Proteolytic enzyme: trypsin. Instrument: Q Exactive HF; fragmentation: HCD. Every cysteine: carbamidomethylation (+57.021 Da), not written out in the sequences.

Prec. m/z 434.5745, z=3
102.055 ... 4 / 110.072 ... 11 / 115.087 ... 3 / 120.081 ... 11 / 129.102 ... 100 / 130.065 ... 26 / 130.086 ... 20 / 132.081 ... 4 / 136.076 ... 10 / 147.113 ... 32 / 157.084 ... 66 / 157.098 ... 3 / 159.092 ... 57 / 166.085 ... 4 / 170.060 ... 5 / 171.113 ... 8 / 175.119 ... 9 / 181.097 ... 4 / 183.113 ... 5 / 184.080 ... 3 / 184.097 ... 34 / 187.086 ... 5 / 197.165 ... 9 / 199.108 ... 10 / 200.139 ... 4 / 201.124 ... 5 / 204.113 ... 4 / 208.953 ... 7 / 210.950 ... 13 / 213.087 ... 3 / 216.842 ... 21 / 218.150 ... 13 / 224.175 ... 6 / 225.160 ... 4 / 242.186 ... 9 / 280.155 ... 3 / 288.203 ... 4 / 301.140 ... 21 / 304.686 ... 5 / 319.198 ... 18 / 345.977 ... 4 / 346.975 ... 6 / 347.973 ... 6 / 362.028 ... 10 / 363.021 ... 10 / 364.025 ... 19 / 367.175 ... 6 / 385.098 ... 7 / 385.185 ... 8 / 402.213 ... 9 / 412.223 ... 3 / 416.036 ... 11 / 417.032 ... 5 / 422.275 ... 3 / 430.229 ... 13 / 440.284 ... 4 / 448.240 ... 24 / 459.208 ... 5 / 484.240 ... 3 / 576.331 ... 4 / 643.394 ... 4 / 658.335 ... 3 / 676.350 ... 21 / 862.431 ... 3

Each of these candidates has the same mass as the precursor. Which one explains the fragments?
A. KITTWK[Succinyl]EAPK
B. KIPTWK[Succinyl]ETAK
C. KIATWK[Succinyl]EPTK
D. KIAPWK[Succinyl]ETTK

(B)
Matched fragment ions of the b and y series: 2 for A, 8 for B, 2 for C and 2 for D.

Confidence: 0.99
Matched peaks: {"imm(E)": 102.055, "y1-H2O": 129.102, "y1-NH3": 130.086, "y1": 147.113, "imm(W)": 159.092, "y2-H2O": 200.139, "y2-NH3": 201.124, "y2": 218.150, "b2-H2O": 224.175, "b2-NH3": 225.160, "b2": 242.186, "y3": 319.198, "int PTW-H2O": 367.175, "int PTW": 385.185, "b4-H2O": 422.275, "y4-H2O": 430.229, "b4": 440.284, "y4": 448.240, "int K[Succinyl]ET": 459.208, "y5-H2O": 658.335, "y5": 676.350, "y6": 862.431}